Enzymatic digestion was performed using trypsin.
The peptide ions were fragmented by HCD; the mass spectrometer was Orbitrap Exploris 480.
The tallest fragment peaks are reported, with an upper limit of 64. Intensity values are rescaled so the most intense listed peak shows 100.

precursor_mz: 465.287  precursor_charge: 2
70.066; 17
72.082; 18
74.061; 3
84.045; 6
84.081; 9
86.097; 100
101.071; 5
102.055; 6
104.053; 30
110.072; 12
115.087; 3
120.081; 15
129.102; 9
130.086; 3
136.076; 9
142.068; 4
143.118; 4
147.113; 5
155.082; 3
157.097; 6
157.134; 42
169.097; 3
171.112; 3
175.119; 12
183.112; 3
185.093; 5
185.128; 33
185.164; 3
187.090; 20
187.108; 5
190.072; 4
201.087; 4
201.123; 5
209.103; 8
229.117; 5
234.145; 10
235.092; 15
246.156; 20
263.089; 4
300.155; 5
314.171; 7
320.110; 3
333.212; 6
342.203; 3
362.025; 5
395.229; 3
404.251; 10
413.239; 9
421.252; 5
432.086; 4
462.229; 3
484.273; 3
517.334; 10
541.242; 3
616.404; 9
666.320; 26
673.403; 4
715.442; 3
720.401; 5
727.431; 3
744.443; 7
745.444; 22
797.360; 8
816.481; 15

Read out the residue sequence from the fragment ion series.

Precursor record: m/z 465.287 | charge 2+ | neutral mass 928.559 Da.

The y-ion series, read from the C-terminus, with a start of 19.018 (water plus a proton):
y1 147.113: +128.095 = K
y2 234.145: +87.032 = S
y3 333.212: +99.067 = V
y4 404.251: +71.039 = A
y5 517.334: +113.083 = L/I
y6 616.404: +99.070 = V
y7 745.444: +129.040 = E
y8 816.481: +71.037 = A
Taking the last y ion from MH+ leaves 113.09 = L/I

From a start of one proton (1.007), the b ions read from the N-terminal end:
b2 185.128: +184.121 = maybe A + L/I; order not shown
b3 314.171: +129.043 = E
b4 413.239: +99.068 = V

Match: LAEVIAVSK, calculated mass 928.559 Da. The steps do not tell L from I, so the letters chosen there are not shown by the ladders.

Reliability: 99%
Interpreted peaks: 72.08 is V immonium, 84.05 is E-H2O immonium, 84.08 is K-NH3 immonium, 86.10 is L/I immonium, 102.06 is E immonium, 129.10 is y1-H2O+, 130.09 is y1-NH3+, 143.12 is internal AV-CO, 147.11 is y1+, 157.13 is a2+, 169.10 is internal VS-H2O, 171.11 is internal AV, 185.13 is b2+, 187.11 is internal VS, 201.09 is internal AE, 201.12 is internal EV-CO, 229.12 is internal EV, 234.15 is y2+, 300.16 is internal AEV, 314.17 is b3+, 333.21 is y3+, 342.20 is internal EVI, 395.23 is b4-H2O+, 404.25 is y4+, 413.24 is b4+, 517.33 is y5+, 616.40 is y6+, 727.43 is y7-H2O+, 745.44 is y7+, 816.48 is y8+
Looks chimeric with: MMGFTDAR (2+), giving 175.12 is y1+, 246.16 is y2+, 263.09 is b2+, 320.11 is b3+, 462.23 is y4+, 666.32 is y6+, 797.36 is y7+